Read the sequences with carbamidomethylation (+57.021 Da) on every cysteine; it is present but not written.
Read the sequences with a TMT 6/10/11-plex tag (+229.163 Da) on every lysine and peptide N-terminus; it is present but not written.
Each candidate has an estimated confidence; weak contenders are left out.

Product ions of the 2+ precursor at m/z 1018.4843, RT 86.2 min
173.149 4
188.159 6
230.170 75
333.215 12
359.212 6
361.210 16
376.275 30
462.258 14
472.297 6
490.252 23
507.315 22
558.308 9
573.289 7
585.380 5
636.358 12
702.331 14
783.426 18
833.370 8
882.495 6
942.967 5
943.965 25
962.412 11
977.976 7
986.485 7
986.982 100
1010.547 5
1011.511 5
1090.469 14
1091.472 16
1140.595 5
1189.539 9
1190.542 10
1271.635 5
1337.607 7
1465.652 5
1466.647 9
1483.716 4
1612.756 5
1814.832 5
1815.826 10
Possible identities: {"MEMEM(ox)EQVFEMK": "favoured, 65%", "MEM(ox)EMEQVFEMK": "outside chance, 35%"}
Too few site-determining ions to place the modification firmly.
Fragment assignments under the best match: 230.170 is intact tag, 333.215 is a1, 361.210 is b1, 376.275 is y1, 462.258 is a2, 490.252 is b2, 507.315 is y2, 636.358 is y3, 783.426 is y4, 833.370 is b5-CH4SO, 882.495 is y5, 962.412 is b6-CH4SO, 986.485 is parent-CH4SO^2+, 1010.547 is y6, 1090.469 is b7-CH4SO, 1091.472 is b7-CH4SO iso1, 1189.539 is b8-CH4SO, 1190.542 is b8-CH4SO iso1, 1465.652 is b10-CH4SO, 1466.647 is b10-CH4SO iso1

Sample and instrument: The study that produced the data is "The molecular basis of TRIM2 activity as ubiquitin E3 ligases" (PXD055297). The study's record names Homo sapiens and Mus musculus. Sample details: method: TMT isobaric labelling, high pH reversed-phase fractionation, nanoLC-MS/MS DDA; fraction: fraction 11. Enzymatic digestion was performed using trypsin. The data were collected using HCD fragmentation.